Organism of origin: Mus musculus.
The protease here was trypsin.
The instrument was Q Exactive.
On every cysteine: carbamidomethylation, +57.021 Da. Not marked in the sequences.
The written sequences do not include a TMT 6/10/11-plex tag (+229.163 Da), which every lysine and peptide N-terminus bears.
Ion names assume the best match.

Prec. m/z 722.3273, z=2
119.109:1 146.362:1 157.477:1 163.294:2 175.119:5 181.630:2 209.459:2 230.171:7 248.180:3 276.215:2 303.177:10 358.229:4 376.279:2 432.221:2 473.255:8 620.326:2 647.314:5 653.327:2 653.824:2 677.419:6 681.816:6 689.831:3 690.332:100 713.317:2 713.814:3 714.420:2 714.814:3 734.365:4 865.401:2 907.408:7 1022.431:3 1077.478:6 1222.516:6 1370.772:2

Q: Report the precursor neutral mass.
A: The value is 1442.640 Da, the product of (m/z − 1.00728) and 2.

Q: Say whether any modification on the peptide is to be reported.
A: Yes, this peptide has oxidation on M6.

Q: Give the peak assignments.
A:
y1: 175.12
y2: 303.18
y3: 432.22
b1: 358.23
b2: 473.26
b3: 620.33
b4: 734.37
b5: 865.40
y7-64: 907.41
y8-64: 1022.43
precursor-64^2: 690.33
precursor-18^2: 713.32
precursor-17^2: 713.81
tag ion: 230.17

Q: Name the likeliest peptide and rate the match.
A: QDFNMM[Oxidation]EQR
How sure: 0.90
Next best: QDFNM[Oxidation]MEQR (0.10)
Same sequence; the site is what is uncertain.

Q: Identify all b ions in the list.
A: b1, b2, b3, b4 and b5.